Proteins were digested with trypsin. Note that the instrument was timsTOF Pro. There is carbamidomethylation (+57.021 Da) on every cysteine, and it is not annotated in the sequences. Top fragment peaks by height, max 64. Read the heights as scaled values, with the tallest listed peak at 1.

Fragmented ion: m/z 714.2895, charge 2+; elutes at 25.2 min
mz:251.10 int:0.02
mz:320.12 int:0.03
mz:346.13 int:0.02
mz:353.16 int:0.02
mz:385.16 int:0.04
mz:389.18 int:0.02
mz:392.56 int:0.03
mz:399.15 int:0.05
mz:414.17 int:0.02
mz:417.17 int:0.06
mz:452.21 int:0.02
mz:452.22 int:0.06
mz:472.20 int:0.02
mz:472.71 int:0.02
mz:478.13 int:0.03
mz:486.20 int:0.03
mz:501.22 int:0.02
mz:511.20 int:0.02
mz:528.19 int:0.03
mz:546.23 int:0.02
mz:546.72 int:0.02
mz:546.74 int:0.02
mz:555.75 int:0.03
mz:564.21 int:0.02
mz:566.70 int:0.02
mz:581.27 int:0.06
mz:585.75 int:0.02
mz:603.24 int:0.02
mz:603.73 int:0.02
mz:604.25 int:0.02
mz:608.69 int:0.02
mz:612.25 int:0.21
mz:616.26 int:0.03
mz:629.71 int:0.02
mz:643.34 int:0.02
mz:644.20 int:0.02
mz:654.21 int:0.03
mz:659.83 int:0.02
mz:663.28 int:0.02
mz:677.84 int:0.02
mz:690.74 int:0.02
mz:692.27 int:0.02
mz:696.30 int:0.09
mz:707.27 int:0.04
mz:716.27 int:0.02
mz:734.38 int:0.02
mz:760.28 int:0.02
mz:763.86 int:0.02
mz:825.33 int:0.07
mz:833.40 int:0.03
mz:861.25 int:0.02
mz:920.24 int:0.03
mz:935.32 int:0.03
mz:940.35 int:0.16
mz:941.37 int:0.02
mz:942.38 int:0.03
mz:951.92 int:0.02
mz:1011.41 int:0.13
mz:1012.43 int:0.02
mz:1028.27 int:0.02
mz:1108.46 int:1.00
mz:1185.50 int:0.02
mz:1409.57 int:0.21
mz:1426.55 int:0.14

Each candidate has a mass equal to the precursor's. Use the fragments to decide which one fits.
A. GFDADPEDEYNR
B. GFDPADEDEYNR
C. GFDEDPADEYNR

Choose B, GFDPADEDEYNR. b and y ion matches: 8 for A, 11 for B and 6 for C.

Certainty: almost certain
Peak annotations: 1108.46 is y9 | 612.25 is y10(2+) | 940.35 is y7 | 1011.41 is y8 | 696.30 is y5 | 825.33 is y6 | 417.17 is b4 | 581.27 is y4 | 452.22 is y3 | 399.15 is internal-DPAD | 528.19 is internal-PADED | 320.12 is b3 | 603.73 is y10-17(2+) | 603.24 is b6 | 546.23 is y9-17(2+) | 389.18 is a4